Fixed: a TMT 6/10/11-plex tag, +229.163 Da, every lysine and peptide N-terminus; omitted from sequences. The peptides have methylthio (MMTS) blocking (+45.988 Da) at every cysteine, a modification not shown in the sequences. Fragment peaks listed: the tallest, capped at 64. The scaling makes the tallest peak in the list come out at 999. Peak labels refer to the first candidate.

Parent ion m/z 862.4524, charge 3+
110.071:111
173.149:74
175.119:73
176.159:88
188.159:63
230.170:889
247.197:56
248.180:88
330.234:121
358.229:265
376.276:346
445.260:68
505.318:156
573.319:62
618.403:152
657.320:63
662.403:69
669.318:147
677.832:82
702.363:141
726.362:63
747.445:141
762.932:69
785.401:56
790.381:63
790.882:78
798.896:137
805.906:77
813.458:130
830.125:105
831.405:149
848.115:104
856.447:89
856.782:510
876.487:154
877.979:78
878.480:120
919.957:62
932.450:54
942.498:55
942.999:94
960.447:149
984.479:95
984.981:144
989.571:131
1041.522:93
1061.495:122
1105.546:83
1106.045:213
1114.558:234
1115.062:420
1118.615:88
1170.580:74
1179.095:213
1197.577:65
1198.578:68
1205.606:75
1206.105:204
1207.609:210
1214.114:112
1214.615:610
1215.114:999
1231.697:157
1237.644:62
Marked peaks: 110.071 [H immonium], 230.170 [intact tag], 330.234 [a1], 358.229 [b1], 376.276 [y1], 445.260 [b2], 505.318 [y2], 573.319 [b3], 618.403 [y3], 669.318 [b9-NH3^2], 677.832 [b9^2], 702.363 [b4], 747.445 [y4], 762.932 [y10^2], 790.381 [b11-NH3^2], 790.882 [b11-NH3^2+i], 798.896 [b11^2], 813.458 [y11^2], 831.405 [b5], 856.447 [precursor-H2O^3], 856.782 [precursor-NH3^3], 876.487 [y5], 877.979 [y12^2], 878.480 [y12^2+i], 919.957 [b13^2], 932.450 [a6], 942.498 [y13^2], 942.999 [y13^2+i], 960.447 [b6], 984.479 [b14^2], 984.981 [b14^2+i], 989.571 [y6], 1061.495 [b7], 1105.546 [b16^2], 1106.045 [y16-NH3^2], 1114.558 [y16^2], 1115.062 [y16^2+i], 1118.615 [y7], 1231.697 [y8]
Top candidate: QSQEEETHRLEIEELEK
Probability correct: 99%
Mods: only the fixed ones | Formula: C104[13C]8H183N27[15N]2O40 | Monoisotopic mass: 2584.3386 Da | Mass error: -1.3 ppm | Cleavages seen: 15 of 16 | Taxon: Mus musculus | Measured neutral mass: 2584.335 Da | Stretches of unproven order: H8-R9

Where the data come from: This sample is of Mus musculus origin. Sample details: strain: C57BL/6J; material: quadriceps muscle; extract: TiO2 phosphopeptide enrichment (acetyl-lysine flow-through); sex: female; mixed groups: young, aged, aged + Corylin, pooled reference. Enzyme used for proteolysis: trypsin. These spectra were measured on Orbitrap Fusion Lumos.